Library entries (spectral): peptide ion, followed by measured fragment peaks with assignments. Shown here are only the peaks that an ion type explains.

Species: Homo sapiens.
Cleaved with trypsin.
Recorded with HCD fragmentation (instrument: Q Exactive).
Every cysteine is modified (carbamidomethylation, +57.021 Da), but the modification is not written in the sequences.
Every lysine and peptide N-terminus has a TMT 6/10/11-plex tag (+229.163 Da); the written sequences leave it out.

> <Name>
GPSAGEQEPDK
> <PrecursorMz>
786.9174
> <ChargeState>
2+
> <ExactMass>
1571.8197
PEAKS
230.17	82 "whole tag"
287.19	14 "b1"
376.28	100 "y1"
471.28	13 "b3"
542.31	12 "b4"
588.36	89 "y3"
717.40	14 "y4"
728.38	30 "b6"
856.44	15 "b7"
957.48	10 "y6-17"
985.48	32 "b8"
1197.56	38 "b10"
1286.64	11 "y10"
Confidence: very high

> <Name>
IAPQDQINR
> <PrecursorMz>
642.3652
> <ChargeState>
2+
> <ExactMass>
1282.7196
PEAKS
158.09	4 "y1-17"
175.12	27 "y1"
226.12	4 "internal-PQ"
230.17	100 "whole tag"
244.09	3 "internal-QD"
272.13	9 "y2-17"
315.26	29 "a1"
341.15	12 "internal-PQD"
343.25	39 "b1"
386.30	4 "a2"
402.25	4 "y3"
414.29	50 "b2"
469.20	5 "internal-PQDQ"
512.29	3 "y4-18"
513.28	5 "y4-17"
530.30	49 "y4"
582.29	4 "internal-PQDQI"
633.86	3 "prec-17(2+)"
639.40	4 "b4"
645.33	3 "y5"
754.43	26 "b5"
853.41	3 "y7-17"
870.44	26 "y7"
882.49	14 "b6"
941.48	28 "y8"
Confidence: very high